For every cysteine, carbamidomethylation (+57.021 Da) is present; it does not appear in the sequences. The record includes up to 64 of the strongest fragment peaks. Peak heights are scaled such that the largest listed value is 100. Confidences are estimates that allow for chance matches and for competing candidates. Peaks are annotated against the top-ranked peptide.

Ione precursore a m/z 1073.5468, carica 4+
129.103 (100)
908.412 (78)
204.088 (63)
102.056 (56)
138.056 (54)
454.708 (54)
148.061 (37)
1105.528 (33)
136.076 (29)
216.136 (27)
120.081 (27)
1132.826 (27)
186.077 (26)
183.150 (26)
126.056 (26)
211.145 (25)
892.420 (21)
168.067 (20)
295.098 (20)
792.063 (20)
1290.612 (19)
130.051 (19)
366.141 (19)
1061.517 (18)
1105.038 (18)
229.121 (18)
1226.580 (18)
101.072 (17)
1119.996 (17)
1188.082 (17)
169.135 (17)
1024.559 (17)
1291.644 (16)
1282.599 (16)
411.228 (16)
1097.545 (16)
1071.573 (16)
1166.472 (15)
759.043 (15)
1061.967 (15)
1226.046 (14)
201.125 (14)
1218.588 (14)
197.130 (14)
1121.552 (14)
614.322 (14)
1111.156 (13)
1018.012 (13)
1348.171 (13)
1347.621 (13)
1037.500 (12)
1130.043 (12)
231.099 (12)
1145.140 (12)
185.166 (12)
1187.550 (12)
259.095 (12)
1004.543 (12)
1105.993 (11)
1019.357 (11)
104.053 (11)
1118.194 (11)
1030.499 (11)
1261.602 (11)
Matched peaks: nothing assigned
Top hit: no reliable match

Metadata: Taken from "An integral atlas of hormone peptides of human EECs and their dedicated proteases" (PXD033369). Material from Homo sapiens was analysed. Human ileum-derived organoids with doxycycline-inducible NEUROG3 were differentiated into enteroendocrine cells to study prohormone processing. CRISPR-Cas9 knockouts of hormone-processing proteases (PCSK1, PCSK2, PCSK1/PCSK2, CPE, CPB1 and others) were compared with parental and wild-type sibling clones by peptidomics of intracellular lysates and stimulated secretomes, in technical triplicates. Experimental condition: genotype: wild type. Enzyme used for proteolysis: trypsin. Recorded on Orbitrap Exploris 480.